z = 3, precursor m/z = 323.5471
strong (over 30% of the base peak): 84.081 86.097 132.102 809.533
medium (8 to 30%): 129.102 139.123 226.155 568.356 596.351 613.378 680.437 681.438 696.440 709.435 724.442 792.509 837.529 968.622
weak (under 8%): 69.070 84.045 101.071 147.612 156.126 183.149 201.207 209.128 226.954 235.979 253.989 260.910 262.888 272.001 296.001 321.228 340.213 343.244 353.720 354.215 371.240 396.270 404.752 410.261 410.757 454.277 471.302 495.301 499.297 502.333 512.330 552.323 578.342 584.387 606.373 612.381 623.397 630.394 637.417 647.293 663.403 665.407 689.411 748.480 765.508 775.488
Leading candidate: KPIQRTIL
Certainty: 99%
Alternatives: none
Formula: C44H81N13O11; Calculated monoisotopic mass: 967.6179 Da; Precursor error: +1.7 ppm; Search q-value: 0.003; Protein match: Elongation factor 2 (EEF2, P13639); Location: 445-452; Organism: Homo sapiens; Precursor neutral mass: 967.619 Da; Stretches of unproven order: K1-P2
Peak identities:
84.045  Imm-Q-NH3
84.081  Imm-K-NH3
86.097  Imm-L/I
101.071  Imm-Q
132.102  y1
209.128  b2-NH3
226.155  b2
321.228  b3-H2O
353.720  b6-H2O++
354.215  b6-NH3++
371.240  RTI internal
410.261  b7-H2O++
410.757  b7-NH3++
495.301  PIQR internal
499.297  IQRT internal
502.333  y4
596.351  PIQRT internal
606.373  b5-NH3
612.381  y5-H2O
623.397  b5
630.394  y5
709.435  PIQRTI internal
724.442  b6
809.533  a7
837.529  b7
968.622  parent

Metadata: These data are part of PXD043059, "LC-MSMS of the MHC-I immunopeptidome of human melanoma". The analysed material came from Homo sapiens. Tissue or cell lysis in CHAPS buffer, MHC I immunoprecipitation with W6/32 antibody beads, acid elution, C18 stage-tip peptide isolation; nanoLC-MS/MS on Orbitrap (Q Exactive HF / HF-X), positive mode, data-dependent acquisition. Sample details: extract: MHC class I immunoprecipitated peptides. There was no protease digestion in this experiment.